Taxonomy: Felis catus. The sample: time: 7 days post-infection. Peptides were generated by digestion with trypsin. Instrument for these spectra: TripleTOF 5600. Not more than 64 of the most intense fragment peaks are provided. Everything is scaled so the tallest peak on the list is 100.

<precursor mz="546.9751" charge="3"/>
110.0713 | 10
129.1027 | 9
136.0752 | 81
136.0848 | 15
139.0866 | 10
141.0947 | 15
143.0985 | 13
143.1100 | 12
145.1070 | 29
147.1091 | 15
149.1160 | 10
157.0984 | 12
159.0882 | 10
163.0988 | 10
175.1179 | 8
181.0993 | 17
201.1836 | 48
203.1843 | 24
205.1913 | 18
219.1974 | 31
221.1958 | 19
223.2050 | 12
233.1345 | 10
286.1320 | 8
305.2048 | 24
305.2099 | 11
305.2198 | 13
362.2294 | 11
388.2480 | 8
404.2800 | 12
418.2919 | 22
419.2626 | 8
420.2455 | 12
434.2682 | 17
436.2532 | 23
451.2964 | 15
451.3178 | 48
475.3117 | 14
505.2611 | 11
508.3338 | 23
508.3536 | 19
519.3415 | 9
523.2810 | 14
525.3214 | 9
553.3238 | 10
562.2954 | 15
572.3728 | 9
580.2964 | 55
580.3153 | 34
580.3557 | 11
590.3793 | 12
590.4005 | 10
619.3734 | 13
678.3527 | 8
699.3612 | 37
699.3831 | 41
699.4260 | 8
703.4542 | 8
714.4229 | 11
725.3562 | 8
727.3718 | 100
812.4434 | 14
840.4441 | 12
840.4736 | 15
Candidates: {"[+304.2054]-MSGFIYQGK[+304.2054]": "99%"}
Modified residues: an iTRAQ 8-plex tag on the N-terminus and an iTRAQ 8-plex tag on K9; Chemical formula: C61[13C]14H119N17[15N]2O19S; Share of listed intensity explained: 35%; Precursor neutral mass: 1637.903 Da; Stretches of unproven order: Y6-Q7
Marked peaks: b4 at 727.37 | imm Y at 136.08 | y1 at 451.32 | a4 at 699.38 | b3 at 580.32 | b1 at 436.25 | y2 at 508.33 | b3-H2O at 562.30 | b5 at 840.47 | b2 at 523.28 | y3-NH3 at 619.37 | tag ion at 305.21